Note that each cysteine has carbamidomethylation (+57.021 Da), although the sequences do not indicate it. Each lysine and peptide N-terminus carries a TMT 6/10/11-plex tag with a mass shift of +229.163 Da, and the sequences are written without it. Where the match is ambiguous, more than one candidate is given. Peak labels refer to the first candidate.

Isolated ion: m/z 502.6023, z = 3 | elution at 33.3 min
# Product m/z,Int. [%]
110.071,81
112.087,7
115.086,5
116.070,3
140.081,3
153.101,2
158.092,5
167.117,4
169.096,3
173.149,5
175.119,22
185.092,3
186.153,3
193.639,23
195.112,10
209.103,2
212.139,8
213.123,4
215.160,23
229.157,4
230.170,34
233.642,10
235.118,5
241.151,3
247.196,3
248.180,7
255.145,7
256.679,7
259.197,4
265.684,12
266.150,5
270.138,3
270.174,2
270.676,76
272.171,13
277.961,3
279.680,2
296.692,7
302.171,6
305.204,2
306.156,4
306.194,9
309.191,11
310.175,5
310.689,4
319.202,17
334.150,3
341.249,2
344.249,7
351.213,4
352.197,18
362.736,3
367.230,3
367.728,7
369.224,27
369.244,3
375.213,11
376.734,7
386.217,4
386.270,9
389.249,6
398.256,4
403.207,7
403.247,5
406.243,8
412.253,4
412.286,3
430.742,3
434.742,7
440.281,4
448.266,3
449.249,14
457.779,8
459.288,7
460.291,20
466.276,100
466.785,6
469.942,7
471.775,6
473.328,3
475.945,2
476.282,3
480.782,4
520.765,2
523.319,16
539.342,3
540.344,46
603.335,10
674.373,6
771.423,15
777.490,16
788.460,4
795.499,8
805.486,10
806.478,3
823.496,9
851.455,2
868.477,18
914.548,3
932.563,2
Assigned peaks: 110.071 Imm-H, 112.087 Imm-R-NH3, 158.092 y1-NH3, 167.117 int PP-CO, 169.096 int PA, 175.119 y1, 193.639 b1^2+, 195.112 int PP, 209.103 int AH, 229.157 b2^2+, 230.170 tag ion, 233.642 y4^2+, 235.118 int HP, 255.145 y2-NH3, 266.150 int PPA, 270.676 b3-H3PO4^2+, 272.171 y2, 302.171 y5^2+, 306.156 int PAH, 319.202 b4-H3PO4^2+, 351.213 y3-H2O, 352.197 y3-NH3, 367.728 b5-H3PO4^2+, 369.224 y3, 386.217 y7^2+, 386.270 b1, 403.207 int PPAH, 403.247 b6-H3PO4^2+, 434.742 y8^2+, 440.281 b2-NH3, 448.266 y4-H2O, 449.249 y4-NH3, 466.276 y4, 469.942 prec-H3PO4^3+, 471.775 b7-H3PO4^2+, 520.765 b7^2+, 540.344 b3-H3PO4, 603.335 y5, 674.373 y6, 771.423 y7, 805.486 b6-H3PO4, 851.455 y8-NH3, 868.477 y8
Potential peptides: {"RAT(ph)PPAHPPPR": "99%"}
Formula: C61[13C]4H106N20[15N]O18P
Precursor mass error: -1.1 ppm
Share of listed intensity explained: 67%
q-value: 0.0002
Protein: Alpha-tubulin N-acetyltransferase 1 (ATAT1, Q5SQI0)
Protein positions: 259-269
Observed mass: 1504.785 Da

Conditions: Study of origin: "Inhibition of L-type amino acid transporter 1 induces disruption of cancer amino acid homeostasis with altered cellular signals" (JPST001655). The sample was prepared from Homo sapiens. Sample details: material: biliary tract cancer cells; strain: KKU-100; time: 15 min; extract: Fe(III)-IMAC phosphopeptide enrichment. Cleaved with trypsin. Measured on Q Exactive.